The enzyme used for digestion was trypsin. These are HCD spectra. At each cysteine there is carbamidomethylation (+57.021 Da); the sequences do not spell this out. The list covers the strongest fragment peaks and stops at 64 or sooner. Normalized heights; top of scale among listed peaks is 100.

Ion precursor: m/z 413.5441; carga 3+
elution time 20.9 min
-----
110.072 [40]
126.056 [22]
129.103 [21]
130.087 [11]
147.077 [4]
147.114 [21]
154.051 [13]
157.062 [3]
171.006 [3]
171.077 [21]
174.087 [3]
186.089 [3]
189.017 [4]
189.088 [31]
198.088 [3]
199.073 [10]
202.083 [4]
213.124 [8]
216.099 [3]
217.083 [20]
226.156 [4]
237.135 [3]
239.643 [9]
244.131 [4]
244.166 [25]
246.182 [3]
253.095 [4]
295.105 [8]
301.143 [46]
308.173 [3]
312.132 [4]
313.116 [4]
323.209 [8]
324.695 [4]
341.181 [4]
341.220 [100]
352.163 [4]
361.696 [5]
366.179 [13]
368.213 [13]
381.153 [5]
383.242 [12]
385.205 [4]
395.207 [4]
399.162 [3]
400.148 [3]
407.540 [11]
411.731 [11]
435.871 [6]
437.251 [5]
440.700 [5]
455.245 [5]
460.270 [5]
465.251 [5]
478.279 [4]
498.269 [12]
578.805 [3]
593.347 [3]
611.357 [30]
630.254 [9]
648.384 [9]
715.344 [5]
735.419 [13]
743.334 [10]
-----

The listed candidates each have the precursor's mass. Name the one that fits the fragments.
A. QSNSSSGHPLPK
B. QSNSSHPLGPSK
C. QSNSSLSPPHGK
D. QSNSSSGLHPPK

Answer: D
How many b and y ions does each candidate match? 9 for A, 6 for B, 6 for C and 12 for D.

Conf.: almost certain
Ion assignments: 110.072 (Imm-H), 129.103 (y1-H2O), 130.087 (y1-NH3), 147.114 (y1), 174.087 (internal-SN-CO), 198.088 (b2-H2O), 199.073 (b2-NH3), 202.083 (internal-SN), 216.099 (b2), 226.156 (y2-H2O), 239.643 (y4++), 244.166 (y2), 308.173 (internal-GLH), 312.132 (b3-H2O), 313.116 (b3-NH3), 323.209 (y3-H2O), 324.695 (y6++), 341.220 (y3), 368.213 (y7++), 395.207 (internal-SGLH), 399.162 (b4-H2O), 400.148 (b4-NH3), 407.540 (prec-H2O+++), 411.731 (y8++), 440.700 (b9-H2O++), 455.245 (y9++), 460.270 (y4-H2O), 478.279 (y4), 630.254 (b7-H2O), 648.384 (y6), 735.419 (y7), 743.334 (b8-H2O)